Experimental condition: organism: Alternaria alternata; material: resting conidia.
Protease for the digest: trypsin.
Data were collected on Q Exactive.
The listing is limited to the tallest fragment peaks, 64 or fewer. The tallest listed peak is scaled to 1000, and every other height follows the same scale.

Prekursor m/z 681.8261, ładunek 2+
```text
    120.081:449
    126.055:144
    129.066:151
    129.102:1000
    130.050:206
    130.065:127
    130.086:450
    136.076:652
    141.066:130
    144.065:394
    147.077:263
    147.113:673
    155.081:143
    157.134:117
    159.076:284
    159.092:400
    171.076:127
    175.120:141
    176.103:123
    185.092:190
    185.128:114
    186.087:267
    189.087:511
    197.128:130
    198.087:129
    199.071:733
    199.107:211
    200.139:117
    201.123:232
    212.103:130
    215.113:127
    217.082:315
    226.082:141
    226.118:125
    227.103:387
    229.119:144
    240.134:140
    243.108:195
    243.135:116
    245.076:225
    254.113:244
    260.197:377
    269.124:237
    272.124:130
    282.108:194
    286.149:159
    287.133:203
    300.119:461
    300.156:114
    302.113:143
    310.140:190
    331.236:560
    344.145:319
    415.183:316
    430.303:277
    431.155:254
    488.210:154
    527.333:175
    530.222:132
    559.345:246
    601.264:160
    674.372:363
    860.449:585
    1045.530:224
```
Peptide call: DTTGQWDEVAIK (probable, 90%)
Chemical formula: C59H91N15O22 | Calculated mass: 1361.6463 Da | Share of listed intensity explained: 52% | Bonds covered: 9 of 11 | Neutral mass: 1361.638 Da
Peak labels:
```text
    120.081:449 (?)
    126.055:144 (?)
    129.066:151 (?)
    129.102:1000 (y1-H2O)
    130.050:206 (?)
    130.065:127 (?)
    130.086:450 (y1-NH3)
    136.076:652 (?)
    141.066:130 (?)
    144.065:394 (?)
    147.077:263 (?)
    147.113:673 (y1)
    155.081:143 (?)
    157.134:117 (?)
    159.076:284 (?)
    159.092:400 (immonium W)
    171.076:127 (?)
    175.120:141 (?)
    176.103:123 (?)
    185.092:190 (?)
    185.128:114 (?)
    186.087:267 (?)
    189.087:511 (a2)
    197.128:130 (?)
    198.087:129 (?)
    199.071:733 (b2-H2O)
    199.107:211 (?)
    200.139:117 (?)
    201.123:232 (?)
    212.103:130 (?)
    215.113:127 (?)
    217.082:315 (b2)
    226.082:141 (?)
    226.118:125 (?)
    227.103:387 (?)
    229.119:144 (?)
    240.134:140 (?)
    243.108:195 (?)
    243.135:116 (?)
    245.076:225 (?)
    254.113:244 (?)
    260.197:377 (y2)
    269.124:237 (int(TGQ-H2O))
    272.124:130 (?)
    282.108:194 (?)
    286.149:159 (?)
    287.133:203 (int(TGQ))
    300.119:461 (b3-H2O)
    300.156:114 (int(EVA))
    302.113:143 (?)
    310.140:190 (?)
    331.236:560 (y3)
    344.145:319 (int(DEV))
    415.183:316 (int(DEVA))
    430.303:277 (y4)
    431.155:254 (int(WDE))
    488.210:154 (?)
    527.333:175 (?)
    530.222:132 (int(WDEV))
    559.345:246 (y5)
    601.264:160 (?)
    674.372:363 (y6)
    860.449:585 (y7)
    1045.530:224 (y9)
```